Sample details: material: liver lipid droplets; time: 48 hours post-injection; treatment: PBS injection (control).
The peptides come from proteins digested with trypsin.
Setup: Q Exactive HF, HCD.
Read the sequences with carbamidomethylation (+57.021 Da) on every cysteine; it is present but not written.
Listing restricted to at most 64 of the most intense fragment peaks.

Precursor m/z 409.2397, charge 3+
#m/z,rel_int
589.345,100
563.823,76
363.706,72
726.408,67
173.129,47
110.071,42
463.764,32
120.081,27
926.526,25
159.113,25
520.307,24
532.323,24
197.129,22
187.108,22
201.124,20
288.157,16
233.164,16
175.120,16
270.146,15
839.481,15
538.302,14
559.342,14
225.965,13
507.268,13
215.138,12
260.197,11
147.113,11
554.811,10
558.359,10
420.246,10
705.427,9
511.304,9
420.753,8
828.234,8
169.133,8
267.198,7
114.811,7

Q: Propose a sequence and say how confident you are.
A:
1) VSLSLHGPFLR (0.99)

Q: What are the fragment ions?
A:
110.071 → Imm-H
120.081 → Imm-F
159.113 → a2+
173.129 → int(SL-CO)
175.120 → y1+
187.108 → b2+
201.124 → int(SL)
270.146 → int(SLS-H2O)
288.157 → int(SLS)
363.706 → y6++
420.246 → y7++
463.764 → y8++
511.304 → y9-H2O++
520.307 → y9++
532.323 → y4+
554.811 → y10-H2O++
563.823 → y10++
589.345 → y5+
726.408 → y6+
839.481 → y7+
926.526 → y8+

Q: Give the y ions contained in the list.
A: y1, y4, y5, y6, y7, y8, y9 and y10.

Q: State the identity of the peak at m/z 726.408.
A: m/z 726.408 = y6+; the last 6 residues (HGPFLR), charge 1+.

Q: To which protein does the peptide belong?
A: Toll-like receptor 2 (SMAX5B_004468, A0A2U9B0F4), residues 204 to 214; it is shared, with other genes numbering 1.